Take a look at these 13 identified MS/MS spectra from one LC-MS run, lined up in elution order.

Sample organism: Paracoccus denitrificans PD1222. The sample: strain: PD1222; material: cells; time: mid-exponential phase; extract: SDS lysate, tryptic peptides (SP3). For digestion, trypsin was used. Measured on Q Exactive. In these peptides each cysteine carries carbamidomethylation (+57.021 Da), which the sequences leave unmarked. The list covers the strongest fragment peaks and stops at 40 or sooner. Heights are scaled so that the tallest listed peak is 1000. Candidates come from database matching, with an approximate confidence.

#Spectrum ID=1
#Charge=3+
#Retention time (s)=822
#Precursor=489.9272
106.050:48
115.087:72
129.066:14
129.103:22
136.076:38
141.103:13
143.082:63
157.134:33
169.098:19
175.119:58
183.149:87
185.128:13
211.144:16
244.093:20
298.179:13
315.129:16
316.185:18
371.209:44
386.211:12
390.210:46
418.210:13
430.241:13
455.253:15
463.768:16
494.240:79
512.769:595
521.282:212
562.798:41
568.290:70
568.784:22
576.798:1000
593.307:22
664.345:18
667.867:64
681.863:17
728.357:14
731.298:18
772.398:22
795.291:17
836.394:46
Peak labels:
106.050,y1
316.185,y3
386.211,b3
371.209,b6(2+)
455.253,b8(2+)
512.769,b9(2+)
576.798,b10(2+)
681.863,b12(2+)
298.179,y3-H2O
568.290,b5-NH3
141.103,int. PA-CO
169.098,int. PA
183.149,int. PL-CO
211.144,int. PL
244.093,int. DQ
Likeliest peptide: RTQAQRPADQPLS
Probability correct: 0.99
PTMs: none
Elemental formula: C60H102N22O21
Protein's organism: Paracoccus denitrificans
Precursor neutral mass: 1466.760 Da
Probably co-isolated: AAGDAVTAM[+15.9949]R, 2+, precursor 489.74. Ions: b2 143.082, y1 175.119, b4 315.129, y4 494.240, y5 593.307, y6 664.345, y8 836.394

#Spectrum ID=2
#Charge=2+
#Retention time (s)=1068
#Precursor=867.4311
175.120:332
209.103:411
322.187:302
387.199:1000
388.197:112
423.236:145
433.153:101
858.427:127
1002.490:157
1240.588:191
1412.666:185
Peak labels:
175.120,y1
387.199,y3
1002.490,y9
1240.588,y11
1412.666,y13
209.103,b2
322.187,b3
423.236,b4
858.427,prec-H2O(2+)
Likeliest peptide: AHLTAHTGQTITDPDR
Probability correct: 0.90
PTMs: none
Elemental formula: C72H116N24O26
Protein's organism: Paracoccus denitrificans
Precursor neutral mass: 1732.848 Da

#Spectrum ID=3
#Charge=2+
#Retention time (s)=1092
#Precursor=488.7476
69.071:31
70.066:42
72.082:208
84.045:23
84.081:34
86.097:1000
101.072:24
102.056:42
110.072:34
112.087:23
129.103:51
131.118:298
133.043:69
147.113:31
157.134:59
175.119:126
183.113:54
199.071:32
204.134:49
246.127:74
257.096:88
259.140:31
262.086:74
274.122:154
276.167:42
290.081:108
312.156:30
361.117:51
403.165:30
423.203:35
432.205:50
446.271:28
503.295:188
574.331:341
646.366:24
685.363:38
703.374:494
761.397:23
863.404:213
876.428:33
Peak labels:
175.119,y1
276.167,y2
446.271,y4
503.295,y5
574.331,y6
703.374,y7
863.404,y8
432.205,y8(2+)
274.122,b2
403.165,b3
259.140,y2-NH3
685.363,y7-H2O
423.203,y8-H2O(2+)
246.127,a2
262.086,int. CE-CO
290.081,int. CE
361.117,int. CEA
84.045,immonium E-H2O
86.097,immonium L/I
102.056,immonium E
112.087,immonium R-NH3
133.043,immonium C(cam)
Likeliest peptide: ICEAGGITR
Probability correct: 0.99
PTMs: only the fixed ones
Elemental formula: C39H69N13O14S
Protein's organism: Paracoccus denitrificans
Precursor neutral mass: 975.481 Da

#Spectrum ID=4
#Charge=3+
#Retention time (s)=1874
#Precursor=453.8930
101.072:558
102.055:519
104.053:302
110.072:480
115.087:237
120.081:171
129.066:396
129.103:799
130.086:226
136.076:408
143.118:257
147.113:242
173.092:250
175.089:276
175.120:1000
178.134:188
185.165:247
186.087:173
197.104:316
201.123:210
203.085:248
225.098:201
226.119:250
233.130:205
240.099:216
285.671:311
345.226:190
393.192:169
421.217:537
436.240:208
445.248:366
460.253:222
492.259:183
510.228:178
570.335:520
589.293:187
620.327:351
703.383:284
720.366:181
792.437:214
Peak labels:
175.120,y1
345.226,y3
570.335,y5
285.671,y5(2+)
101.072,immonium Q
102.055,immonium E
136.076,immonium Y
Likeliest peptide: NTQPYGEPQLGR
Probability correct: 0.90
PTMs: none
Elemental formula: C58H90N18O20
Protein's organism: Paracoccus denitrificans
Precursor neutral mass: 1358.657 Da

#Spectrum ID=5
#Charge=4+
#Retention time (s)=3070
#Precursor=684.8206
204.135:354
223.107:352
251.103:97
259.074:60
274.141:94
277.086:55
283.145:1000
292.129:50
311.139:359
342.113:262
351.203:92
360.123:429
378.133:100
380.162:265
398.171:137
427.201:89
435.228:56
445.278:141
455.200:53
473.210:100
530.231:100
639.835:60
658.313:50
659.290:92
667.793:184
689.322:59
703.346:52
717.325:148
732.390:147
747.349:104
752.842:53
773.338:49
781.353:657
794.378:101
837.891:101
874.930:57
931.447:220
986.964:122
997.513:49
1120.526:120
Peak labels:
204.135,y2
445.278,y5
732.390,y8
435.228,y9(2+)
997.513,y11
703.346,y15(2+)
931.447,y19(2+)
1120.526,y22(2+)
311.139,b2
398.171,b3
986.964,y20-NH3(2+)
380.162,b3-H2O
283.145,a2
223.107,int. SY-CO
251.103,int. SY
274.141,int. SVS
292.129,int. YQ
Likeliest peptide: YFSVSYQNDNLHEAAGAHATDAGIGK
Probability correct: 0.90
PTMs: none
Elemental formula: C119H174N34O41
Protein's organism: Paracoccus denitrificans
Precursor neutral mass: 2735.253 Da

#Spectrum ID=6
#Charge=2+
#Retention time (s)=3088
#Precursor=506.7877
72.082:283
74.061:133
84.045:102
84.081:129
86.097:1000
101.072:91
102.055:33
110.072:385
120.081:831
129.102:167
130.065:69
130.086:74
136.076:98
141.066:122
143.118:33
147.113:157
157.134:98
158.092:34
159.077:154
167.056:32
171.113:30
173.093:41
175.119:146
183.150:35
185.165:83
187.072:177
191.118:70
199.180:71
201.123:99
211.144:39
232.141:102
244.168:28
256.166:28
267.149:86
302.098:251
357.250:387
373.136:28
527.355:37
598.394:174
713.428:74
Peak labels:
147.113,y1
357.250,y3
527.355,y5
598.394,y6
187.072,b2
302.098,b3
129.102,y1-H2O
130.086,y1-NH3
159.077,a2
143.118,int. AV-CO
171.113,int. AV
183.150,int. PL-CO
211.144,int. PL
256.166,int. LAA
72.082,immonium V
84.081,immonium K-NH3
86.097,immonium L/I
Likeliest peptide: ADDLAAVPLK
Probability correct: 0.99
PTMs: none
Elemental formula: C45H77N11O15
Protein's organism: Paracoccus denitrificans
Precursor neutral mass: 1011.561 Da

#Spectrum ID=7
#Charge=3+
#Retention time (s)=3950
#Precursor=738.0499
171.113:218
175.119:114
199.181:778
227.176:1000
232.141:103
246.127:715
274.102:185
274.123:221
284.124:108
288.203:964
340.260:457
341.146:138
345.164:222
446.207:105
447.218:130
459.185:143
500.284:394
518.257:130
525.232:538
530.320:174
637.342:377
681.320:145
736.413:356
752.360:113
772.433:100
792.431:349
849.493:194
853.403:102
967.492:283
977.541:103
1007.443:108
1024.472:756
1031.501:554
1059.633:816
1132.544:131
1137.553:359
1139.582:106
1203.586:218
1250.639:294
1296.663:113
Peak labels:
175.119,y1
288.203,y2
500.284,y4
637.342,y5
736.413,y6
849.493,y7
1059.633,y9
530.320,y9(2+)
792.431,y15(2+)
171.113,b2
274.102,int. TGD
284.124,int. PAD
341.146,int. GPAD
525.232,int. PSGPAD
Likeliest peptide: AVTGDANPSGPADPLIVHPDIR
Probability correct: 0.90
PTMs: none
Elemental formula: C96H154N28O32
Protein's organism: Paracoccus denitrificans
Precursor neutral mass: 2211.128 Da
Probably co-isolated: LILIGNTAYAGENK, 2+, precursor 738.91. Ions: b2 227.176, b3 340.260, y4 447.218, y5 518.257, y6 681.320, y7 752.360, y8 853.403, y10 1024.472, y11 1137.553, y12 1250.639

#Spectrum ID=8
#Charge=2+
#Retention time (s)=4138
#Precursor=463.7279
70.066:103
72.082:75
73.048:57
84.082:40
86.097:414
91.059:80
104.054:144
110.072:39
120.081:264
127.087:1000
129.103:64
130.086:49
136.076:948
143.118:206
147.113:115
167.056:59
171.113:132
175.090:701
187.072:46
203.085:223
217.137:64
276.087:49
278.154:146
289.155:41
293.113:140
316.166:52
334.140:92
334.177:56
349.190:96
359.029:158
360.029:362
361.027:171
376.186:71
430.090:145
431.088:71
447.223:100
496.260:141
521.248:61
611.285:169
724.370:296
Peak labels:
147.113,y1
278.154,y2
349.190,y3
496.260,y4
611.285,y5
724.370,y6
203.085,b2
316.166,b3
129.103,y1-H2O
130.086,y1-NH3
175.090,a2
334.140,int. DFA
376.186,int. LDF
447.223,int. LDFA
84.082,immonium K-NH3
86.097,immonium L/I
104.054,immonium M
120.081,immonium F
Likeliest peptide: AMLDFAMK
Probability correct: 0.99
PTMs: none
Elemental formula: C41H67N9O11S2
Protein's organism: Paracoccus denitrificans
Precursor neutral mass: 925.441 Da

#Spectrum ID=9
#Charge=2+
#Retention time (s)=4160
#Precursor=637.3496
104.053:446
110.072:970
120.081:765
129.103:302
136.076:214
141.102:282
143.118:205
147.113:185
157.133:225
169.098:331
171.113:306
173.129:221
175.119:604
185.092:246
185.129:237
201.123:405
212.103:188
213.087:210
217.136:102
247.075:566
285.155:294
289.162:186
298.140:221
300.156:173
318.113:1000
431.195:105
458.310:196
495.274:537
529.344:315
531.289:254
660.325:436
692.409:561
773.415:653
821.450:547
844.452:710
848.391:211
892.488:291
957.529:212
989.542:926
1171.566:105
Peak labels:
175.119,y1
458.310,y4
529.344,y5
692.409,y6
821.450,y7
892.488,y8
989.542,y9
495.274,y9(2+)
171.113,b2
285.155,b3
143.118,a2
298.140,int. PAE
136.076,immonium Y
Likeliest peptide: LGNPAEYAALVR
Probability correct: 0.99
PTMs: none
Elemental formula: C57H92N16O17
Protein's organism: Paracoccus denitrificans
Precursor neutral mass: 1272.685 Da
Probably co-isolated: MDALALEIENR, 2+, precursor 637.82. Ions: b2 247.075, y2 289.162, b3 318.113, b4 431.195, y4 531.289, y6 773.415, y7 844.452

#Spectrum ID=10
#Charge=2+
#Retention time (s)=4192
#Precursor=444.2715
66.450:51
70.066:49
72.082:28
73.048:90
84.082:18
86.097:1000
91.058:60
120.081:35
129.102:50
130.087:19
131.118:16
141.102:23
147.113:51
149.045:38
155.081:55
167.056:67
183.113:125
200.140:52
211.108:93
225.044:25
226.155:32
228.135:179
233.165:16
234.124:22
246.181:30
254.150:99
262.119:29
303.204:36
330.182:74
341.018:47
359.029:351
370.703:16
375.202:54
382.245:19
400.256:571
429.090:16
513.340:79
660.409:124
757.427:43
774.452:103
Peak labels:
147.113,y1
246.181,y2
303.204,y3
400.256,y4
513.340,y5
660.409,y6
774.452,y7
228.135,b2
375.202,b3
129.102,y1-H2O
130.087,y1-NH3
382.245,y4-H2O
757.427,y7-NH3
211.108,b2-NH3
200.140,a2
155.081,int. PG
234.124,int. NF-CO
254.150,int. PGV
262.119,int. NF
70.066,immonium P
72.082,immonium V
84.082,immonium K-NH3
86.097,immonium L/I
120.081,immonium F
Likeliest peptide: LNFLPGVK
Probability correct: 0.99
PTMs: none
Elemental formula: C43H70N10O10
Protein's organism: Paracoccus denitrificans
Precursor neutral mass: 886.528 Da

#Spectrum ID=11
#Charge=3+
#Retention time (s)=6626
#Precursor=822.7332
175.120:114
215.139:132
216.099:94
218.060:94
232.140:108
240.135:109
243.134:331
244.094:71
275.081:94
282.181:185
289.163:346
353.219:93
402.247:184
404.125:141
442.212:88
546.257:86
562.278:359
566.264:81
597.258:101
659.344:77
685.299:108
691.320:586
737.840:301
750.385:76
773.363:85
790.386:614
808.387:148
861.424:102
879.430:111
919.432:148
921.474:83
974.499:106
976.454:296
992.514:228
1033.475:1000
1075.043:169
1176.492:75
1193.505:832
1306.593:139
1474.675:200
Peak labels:
175.120,y1
232.140,y2
289.163,y3
402.247,y4
562.278,y5
691.320,y6
790.386,y7
919.432,y8
976.454,y9
1033.475,y10
1193.505,y11
597.258,y11(2+)
1306.593,y12
1474.675,y14
737.840,y14(2+)
773.363,y15(2+)
243.134,b2
808.387,b7
921.474,b8
992.514,b9
659.344,b6-H2O
974.499,b9-H2O
215.139,a2
218.060,int. CG
240.135,int. APA
244.094,int. GGE
275.081,int. CGG
282.181,int. LAP
353.219,int. LAPA
404.125,int. CGGE
442.212,int. PAIC
Likeliest peptide: IELGTYMLAPAICGGEVECLGGR
Probability correct: 0.99
PTMs: only the fixed ones
Elemental formula: C105H172N28O34S3
Protein's organism: Paracoccus denitrificans
Precursor neutral mass: 2465.178 Da

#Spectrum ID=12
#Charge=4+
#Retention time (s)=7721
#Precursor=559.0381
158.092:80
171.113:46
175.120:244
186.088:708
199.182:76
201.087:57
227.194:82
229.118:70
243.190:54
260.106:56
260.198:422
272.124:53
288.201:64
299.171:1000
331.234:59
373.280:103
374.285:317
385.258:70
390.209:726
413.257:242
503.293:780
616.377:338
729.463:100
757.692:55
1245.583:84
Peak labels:
175.120,y1
390.209,y4
503.293,y5
616.377,y6
729.463,y7
1245.583,b12
158.092,y1-NH3
272.124,int. EAA
Likeliest peptide: MKDLSANDVEAAMQIILGSAR
Probability correct: 0.90
PTMs: none
Elemental formula: C93H161N27O32S2
Protein's organism: Paracoccus denitrificans
Precursor neutral mass: 2232.123 Da

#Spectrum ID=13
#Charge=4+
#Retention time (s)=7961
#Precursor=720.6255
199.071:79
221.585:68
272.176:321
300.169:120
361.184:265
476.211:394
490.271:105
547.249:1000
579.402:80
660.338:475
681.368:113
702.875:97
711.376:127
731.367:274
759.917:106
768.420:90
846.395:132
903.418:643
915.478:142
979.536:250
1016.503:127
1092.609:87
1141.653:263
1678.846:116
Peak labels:
361.184,y3
476.211,y4
547.249,y5
660.338,y6
731.367,y7
846.395,y8
903.418,y9
1016.503,y10
681.368,b6
979.536,b9
490.271,b9(2+)
1092.609,b10
711.376,b13(2+)
702.875,b13-NH3(2+)
Likeliest peptide: LNRPEALNALNSQLLSELGDALADADR
Probability correct: 0.90
PTMs: none
Elemental formula: C121H203N37O44
Protein's organism: Paracoccus denitrificans
Precursor neutral mass: 2878.473 Da